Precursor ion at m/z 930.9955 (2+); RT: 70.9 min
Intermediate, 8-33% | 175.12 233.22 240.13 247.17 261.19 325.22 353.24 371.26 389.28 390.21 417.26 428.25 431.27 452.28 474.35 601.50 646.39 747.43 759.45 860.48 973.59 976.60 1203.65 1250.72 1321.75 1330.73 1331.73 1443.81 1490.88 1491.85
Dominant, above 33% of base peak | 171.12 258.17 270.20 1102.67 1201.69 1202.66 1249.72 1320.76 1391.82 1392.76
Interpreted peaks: 175.12 y1, 240.13 b2-H2O, 258.17 b2, 353.24 b3-H2O, 371.26 b3, 452.28 b4-H2O, 474.35 y4, 646.39 y6, 747.43 y7, 759.45 b7, 860.48 y8, 973.59 y9, 1102.67 y10, 1249.72 y11, 1250.72 y11 isotope, 1320.76 y12, 1321.75 y12 isotope, 1391.82 y13, 1392.76 y13 isotope, 1490.88 y14, 1491.85 y14 isotope
Peptide: EQIVAAFEIITGDEAVR, confident
Mods: none
Formula: C82H133N21O28
Calculated mass: 1859.9629 Da
Explained intensity: 56%
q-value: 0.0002
Species: Trypanosoma brucei
Neutral mass: 1859.976 Da
Order not fixed by the main ion series: E1-Q2, G12-D13, E14-V16

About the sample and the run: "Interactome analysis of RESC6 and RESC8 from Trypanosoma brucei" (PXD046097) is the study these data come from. Sample origin: Trypanosoma brucei. The sample: strain: procyclic form 29-13; material: mitochondrial extract; extract: streptavidin pulldown of biotinylated proteins; genotype: RESC6-TurboID, RESC14 RNAi. Enzymatic digestion was performed using trypsin. For these measurements the instrument was Orbitrap Fusion Lumos and fragmentation was done by HCD. Fragment tolerance: 0.5 m/z.